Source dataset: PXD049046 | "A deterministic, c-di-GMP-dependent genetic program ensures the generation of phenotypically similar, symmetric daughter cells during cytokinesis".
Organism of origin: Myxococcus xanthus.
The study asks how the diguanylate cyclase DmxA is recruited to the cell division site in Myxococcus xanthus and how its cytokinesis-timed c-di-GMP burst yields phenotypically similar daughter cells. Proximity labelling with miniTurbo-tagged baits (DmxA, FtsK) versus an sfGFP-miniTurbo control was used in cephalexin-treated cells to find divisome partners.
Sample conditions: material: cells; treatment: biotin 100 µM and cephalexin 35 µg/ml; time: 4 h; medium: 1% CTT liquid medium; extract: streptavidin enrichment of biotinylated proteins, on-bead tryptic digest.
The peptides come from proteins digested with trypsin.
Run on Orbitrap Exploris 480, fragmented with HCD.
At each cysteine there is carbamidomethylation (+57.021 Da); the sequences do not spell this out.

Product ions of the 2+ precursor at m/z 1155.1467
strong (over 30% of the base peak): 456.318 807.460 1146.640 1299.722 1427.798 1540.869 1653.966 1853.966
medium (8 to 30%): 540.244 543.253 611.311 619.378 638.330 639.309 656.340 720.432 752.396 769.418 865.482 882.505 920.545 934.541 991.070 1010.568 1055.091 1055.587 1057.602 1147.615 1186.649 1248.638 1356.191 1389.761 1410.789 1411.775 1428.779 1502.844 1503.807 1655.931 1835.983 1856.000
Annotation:
456.318 → y4
619.378 → y5
720.432 → y6
807.460 → y7
920.545 → y8
1057.602 → y9
1186.649 → y10
1299.722 → y11
1427.798 → y12
1540.869 → y13
1653.966 → y14
991.070 → y17++
1055.091 → y18++
656.340 → b6
769.418 → b7
882.505 → b8
1010.568 → b9
1389.761 → b12
1502.844 → b13
1853.966 → b16
1410.789 → y12-NH3
540.244 → b5-NH3
638.330 → b6-H2O
639.309 → b6-NH3
752.396 → b7-NH3
865.482 → b8-NH3
1835.983 → b16-H2O
1146.640 → prec-NH3++
1055.587 → y18++ isotope
Plausible peptides: {"LSQNNVLLQLEHISTYPLVK": "firm"}
Elemental formula: C105H173N27O31 | Calculated mass: 2308.2791 Da | Precursor error: -0.1 ppm | Intensity explained: 81% | Bonds covered: 13 of 19 | From protein: carbonic anhydrase (cynT, Q1D328) | Position in protein: 154-173 | Measured neutral mass: 2308.279 Da | Residues whose order the peaks leave open: L1-S2, N4-V6, P17-K20